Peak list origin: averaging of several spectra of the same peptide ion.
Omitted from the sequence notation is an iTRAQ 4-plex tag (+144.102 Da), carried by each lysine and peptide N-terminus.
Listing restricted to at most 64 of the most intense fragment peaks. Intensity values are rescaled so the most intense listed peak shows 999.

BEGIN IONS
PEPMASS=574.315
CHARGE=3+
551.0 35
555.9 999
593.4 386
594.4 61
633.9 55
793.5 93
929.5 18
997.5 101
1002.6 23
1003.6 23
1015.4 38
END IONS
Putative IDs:
1. LNEDQLASLSSQK (confidence 90%)
Modified residues: only the fixed ones | Elemental formula: C67[13C]6H125N19[15N]2O26 | Calculated mass: 1719.9247 Da | Matched intensity: 92% | Protein: Trigger factor-like protein TIG, Chloroplastic (TIG, Q8S9L5) | Residues: 445-457 | Order not fixed by the main ion series: L1-A7, S10-K13
What each peak is: [(555.9, "b9-H2O^2"), (593.4, "y4"), (594.4, "y4 M+1"), (793.5, "y6"), (997.5, "b8-H2O"), (1015.4, "b8")]

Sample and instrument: Species sampled: Arabidopsis thaliana. Peptide fragmentation: CID. Fragment tolerance: 0.5 m/z.